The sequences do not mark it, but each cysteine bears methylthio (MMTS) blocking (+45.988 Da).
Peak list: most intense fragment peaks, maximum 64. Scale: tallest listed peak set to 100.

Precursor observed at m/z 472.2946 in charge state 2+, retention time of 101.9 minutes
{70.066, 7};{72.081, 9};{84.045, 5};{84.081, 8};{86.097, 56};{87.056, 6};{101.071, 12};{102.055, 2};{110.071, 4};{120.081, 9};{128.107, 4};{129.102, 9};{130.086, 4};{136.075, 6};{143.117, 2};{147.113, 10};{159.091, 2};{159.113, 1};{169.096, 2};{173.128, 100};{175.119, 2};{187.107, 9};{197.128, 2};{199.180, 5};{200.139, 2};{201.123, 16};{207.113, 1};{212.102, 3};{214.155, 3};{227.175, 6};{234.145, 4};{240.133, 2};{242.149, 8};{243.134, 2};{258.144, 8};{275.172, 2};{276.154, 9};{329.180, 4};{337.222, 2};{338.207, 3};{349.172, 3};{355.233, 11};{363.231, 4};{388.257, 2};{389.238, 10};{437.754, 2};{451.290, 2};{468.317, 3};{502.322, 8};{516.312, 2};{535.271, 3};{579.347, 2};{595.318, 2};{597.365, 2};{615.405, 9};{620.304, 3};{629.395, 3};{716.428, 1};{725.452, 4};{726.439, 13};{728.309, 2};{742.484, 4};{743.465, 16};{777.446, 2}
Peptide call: SIQLLIEK
Assignment confidence: 99%
PTMs: none
Calculated monoisotopic mass: 942.5750 Da
Precursor mass error: -0.4 ppm
Matched intensity: 75%
Bonds covered: 6 of 7
Source protein: Cullin-3 (CUL3, P53202)
Position in protein: 720-727
Taxon: Saccharomyces cerevisiae
Order taken from the database: S1-I2
Annotation: 84.045 [Imm-E-H2O] | 84.081 [Imm-K-NH3] | 86.097 [Imm-L/I] | 101.071 [Imm-Q] | 102.055 [Imm-E] | 129.102 [y1-H2O] | 130.086 [y1-NH3] | 147.113 [y1] | 173.128 [a2] | 199.180 [internal LL-CO] | 201.123 [b2] | 214.155 [internal IQ-CO] | 227.175 [internal LL] | 242.149 [internal IQ] | 243.134 [internal IE] | 258.144 [y2-H2O] | 276.154 [y2] | 329.180 [b3] | 355.233 [internal IQL] | 363.231 [y6-H2O++] | 389.238 [y3] | 468.317 [internal IQLL] | 502.322 [y4] | 615.405 [y5] | 725.452 [y6-H2O] | 726.439 [y6-NH3] | 743.465 [y6]

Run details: Sample origin: Saccharomyces cerevisiae. Proteins were proteolysed with trypsin. Instrument used: Q Exactive.